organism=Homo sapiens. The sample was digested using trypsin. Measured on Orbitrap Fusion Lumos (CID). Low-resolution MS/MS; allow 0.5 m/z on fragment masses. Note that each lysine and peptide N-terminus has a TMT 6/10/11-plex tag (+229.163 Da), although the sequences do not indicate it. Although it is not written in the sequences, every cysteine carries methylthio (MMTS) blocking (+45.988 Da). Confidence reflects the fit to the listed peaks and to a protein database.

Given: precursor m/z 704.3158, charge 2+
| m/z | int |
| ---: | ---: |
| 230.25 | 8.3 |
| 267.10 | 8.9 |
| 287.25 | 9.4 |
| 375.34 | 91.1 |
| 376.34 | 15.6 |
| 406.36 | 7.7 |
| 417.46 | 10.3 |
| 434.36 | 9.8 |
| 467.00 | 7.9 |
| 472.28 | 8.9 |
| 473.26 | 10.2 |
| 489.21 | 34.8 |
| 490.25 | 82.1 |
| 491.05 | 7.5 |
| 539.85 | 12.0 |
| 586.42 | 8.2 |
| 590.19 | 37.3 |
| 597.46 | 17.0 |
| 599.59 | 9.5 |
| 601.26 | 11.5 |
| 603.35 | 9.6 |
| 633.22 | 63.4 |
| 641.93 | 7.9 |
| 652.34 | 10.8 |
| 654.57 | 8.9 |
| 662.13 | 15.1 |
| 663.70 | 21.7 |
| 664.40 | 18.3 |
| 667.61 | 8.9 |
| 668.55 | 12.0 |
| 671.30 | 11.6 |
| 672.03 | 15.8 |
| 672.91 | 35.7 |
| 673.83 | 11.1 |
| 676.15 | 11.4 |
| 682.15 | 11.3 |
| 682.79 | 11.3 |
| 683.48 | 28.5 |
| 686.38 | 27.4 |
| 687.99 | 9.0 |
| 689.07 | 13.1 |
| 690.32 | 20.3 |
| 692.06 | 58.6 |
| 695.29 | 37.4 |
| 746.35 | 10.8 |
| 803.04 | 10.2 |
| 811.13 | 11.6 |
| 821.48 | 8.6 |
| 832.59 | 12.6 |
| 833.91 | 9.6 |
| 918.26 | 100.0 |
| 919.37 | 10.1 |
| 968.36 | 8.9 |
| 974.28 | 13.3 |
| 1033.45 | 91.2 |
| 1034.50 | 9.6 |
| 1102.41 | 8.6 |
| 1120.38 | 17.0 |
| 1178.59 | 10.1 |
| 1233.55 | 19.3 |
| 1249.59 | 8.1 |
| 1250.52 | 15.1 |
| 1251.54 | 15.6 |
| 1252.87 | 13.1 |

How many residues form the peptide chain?
Its length is 10 residues.

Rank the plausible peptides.
- GFYCGDDSIR, 0.99

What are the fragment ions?
- b1, 287.25
- y3, 375.34
- y3+i, 376.34
- b2, 434.36
- y4-18, 472.28
- y4-17, 473.26
- y4, 490.25
- y4+i, 491.05
- b3, 597.46
- y6, 662.13
- precursor-18^2, 695.29
- b4, 746.35
- y7, 811.13
- b6, 918.26
- b6+i, 919.37
- y8, 974.28
- b7, 1033.45
- b7+i, 1034.50
- b8-18, 1102.41
- b8, 1120.38
- b9, 1233.55

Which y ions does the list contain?
y3, y4, y6, y7 and y8.

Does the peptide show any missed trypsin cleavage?
It has none.